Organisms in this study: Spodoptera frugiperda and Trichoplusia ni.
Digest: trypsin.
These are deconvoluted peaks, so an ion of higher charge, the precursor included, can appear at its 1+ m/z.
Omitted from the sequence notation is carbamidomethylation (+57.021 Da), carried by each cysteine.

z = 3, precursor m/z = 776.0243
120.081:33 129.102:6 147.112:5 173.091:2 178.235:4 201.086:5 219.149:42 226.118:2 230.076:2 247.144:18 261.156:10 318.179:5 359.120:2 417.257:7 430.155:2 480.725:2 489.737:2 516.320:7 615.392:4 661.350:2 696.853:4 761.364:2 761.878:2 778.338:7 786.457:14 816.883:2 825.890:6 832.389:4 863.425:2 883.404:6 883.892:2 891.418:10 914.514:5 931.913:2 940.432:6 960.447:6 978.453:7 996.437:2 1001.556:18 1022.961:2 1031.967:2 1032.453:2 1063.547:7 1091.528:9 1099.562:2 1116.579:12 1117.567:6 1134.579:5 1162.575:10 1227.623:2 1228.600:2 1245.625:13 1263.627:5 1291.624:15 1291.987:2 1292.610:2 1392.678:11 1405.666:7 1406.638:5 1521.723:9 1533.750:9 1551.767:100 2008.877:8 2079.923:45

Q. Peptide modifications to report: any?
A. No modification to report.

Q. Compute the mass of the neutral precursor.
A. 2325.051 Da, where the mass equals 3 times (m/z − 1.00728).

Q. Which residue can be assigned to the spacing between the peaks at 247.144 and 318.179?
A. A difference of 71.035 is observed; it matches alanine (A), residue mass 71.037.

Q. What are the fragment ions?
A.
120.08: imm. F
129.10: y1-18
147.11: y1
173.09: AE-28 internal
201.09: AE internal
219.15: a2
230.08: ND internal
247.14: b2
318.18: b3
359.12: END internal
417.26: y3
430.16: AEND internal
516.32: y4
615.39: y5
696.85: y12^2+
761.36: y13^2+
786.46: y7
816.88: y14-18^2+
825.89: y14^2+
883.40: y15^2+
914.51: y8
931.91: y16-17^2+
940.43: y16^2+
996.44: y17-17^2+
1001.56: y9
1031.97: y18-17^2+
1099.56: y10-17
1116.58: y10
1227.62: y11-18
1228.60: y11-17
1245.63: y11
1392.68: y12
1521.72: y13
2008.88: y17
2079.92: y18

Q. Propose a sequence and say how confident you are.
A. FVAENDEEFEDSQGNVVNRK
Certainty: 0.99
Alternative assignments: none